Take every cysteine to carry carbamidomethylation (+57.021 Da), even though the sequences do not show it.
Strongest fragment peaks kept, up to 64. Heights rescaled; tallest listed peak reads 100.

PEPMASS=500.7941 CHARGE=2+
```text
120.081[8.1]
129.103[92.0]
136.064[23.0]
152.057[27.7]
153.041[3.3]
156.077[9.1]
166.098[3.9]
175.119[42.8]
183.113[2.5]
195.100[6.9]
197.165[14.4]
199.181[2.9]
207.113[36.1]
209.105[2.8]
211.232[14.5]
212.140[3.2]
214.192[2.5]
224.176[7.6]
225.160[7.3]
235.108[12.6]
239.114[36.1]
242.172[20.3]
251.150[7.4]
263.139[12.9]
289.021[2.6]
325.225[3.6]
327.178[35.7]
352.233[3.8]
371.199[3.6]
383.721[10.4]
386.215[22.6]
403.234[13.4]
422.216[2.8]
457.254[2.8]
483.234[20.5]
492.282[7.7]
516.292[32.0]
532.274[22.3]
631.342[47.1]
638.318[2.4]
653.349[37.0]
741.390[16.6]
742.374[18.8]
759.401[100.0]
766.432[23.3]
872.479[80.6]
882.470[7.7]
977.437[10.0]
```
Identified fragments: 175.119 y1 +R, 403.234 y3 +VE, 532.274 y4 +E, 631.342 y5 +V, 759.401 y6 +Q, 872.479 y7 +L, 741.390 y6-H2O, 742.374 y6-NH3, 371.199 y6-H2O(2+), 224.176 b2-H2O, 225.160 b2-NH3, 352.233 b3-H2O, 214.192 a2, 492.282 p-NH3(2+)
Interpretation: KLQVEVER - 99%
PTMs: none | Molecular formula: C43H77N13O14 | Intensity explained: 40% | From protein: ManA, mannose-6-phosphate isomerase (manA, Q57EJ1) | Taxon: Brucella abortus | Precursor neutral mass: 999.574 Da | Stretches of unproven order: V6-E7

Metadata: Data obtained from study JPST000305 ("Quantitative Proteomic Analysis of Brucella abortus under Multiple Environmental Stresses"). The material is from Brucella abortus. Conditions of this sample: strain: 104-M; material: cells. The digestion used trypsin. The mass spectrometer used for acquisition was Q Exactive.